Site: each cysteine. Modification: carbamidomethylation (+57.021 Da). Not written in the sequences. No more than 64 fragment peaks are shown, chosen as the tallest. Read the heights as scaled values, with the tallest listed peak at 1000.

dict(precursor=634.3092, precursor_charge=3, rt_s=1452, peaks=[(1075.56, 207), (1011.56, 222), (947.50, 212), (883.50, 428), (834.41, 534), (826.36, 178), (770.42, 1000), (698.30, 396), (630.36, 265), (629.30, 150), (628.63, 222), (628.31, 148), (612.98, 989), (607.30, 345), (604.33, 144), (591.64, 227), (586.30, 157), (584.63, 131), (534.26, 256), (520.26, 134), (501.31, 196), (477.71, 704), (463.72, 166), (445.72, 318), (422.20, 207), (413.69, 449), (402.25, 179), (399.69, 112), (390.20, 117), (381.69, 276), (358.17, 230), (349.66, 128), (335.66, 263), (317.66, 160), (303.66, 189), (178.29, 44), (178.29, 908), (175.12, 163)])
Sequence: GREM(+15.99)AHQQIGM(+15.99)EVLNR, probability 99%
Mods: oxidation on M4 and oxidation on M11; Precursor mass error: +0.7 ppm; Intensity explained: 62%; Species: Escherichia coli; Observed mass: 1899.906 Da
Assignments: 175.12 (y1) | 402.25 (y3) | 501.31 (y4) | 630.36 (y5) | 834.41 (y7) | 947.50 (y8) | 1075.56 (y9) | 698.30 (b6) | 349.66 (b6++) | 826.36 (b7) | 413.69 (b7++) | 477.71 (b8++) | 534.26 (b9++) | 770.42 (y7-CH4SO) | 883.50 (y8-CH4SO) | 1011.56 (y9-CH4SO) | 612.98 (prec-CH4SO+++) | 628.31 (prec-H2O+++) | 628.63 (prec-NH3+++)

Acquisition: The specimen is from Escherichia coli. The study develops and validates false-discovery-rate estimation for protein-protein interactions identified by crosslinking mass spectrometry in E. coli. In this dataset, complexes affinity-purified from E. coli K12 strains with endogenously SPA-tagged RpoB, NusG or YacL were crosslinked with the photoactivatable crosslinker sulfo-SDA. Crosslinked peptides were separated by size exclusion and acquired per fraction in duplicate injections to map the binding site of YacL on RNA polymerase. Sample conditions: run type: fraction series; strain: K12; material: affinity pull-down eluate from cell lysate; genotype: SPA-tagged nusG; treatment: anti-FLAG pull-down, bait NusG; extract: sulfo-SDA crosslinked tryptic peptides, peptide size exclusion fraction; fraction: SEC fraction 10. The digest was prepared with trypsin. The mass spectrometer used for acquisition was Orbitrap Fusion Lumos.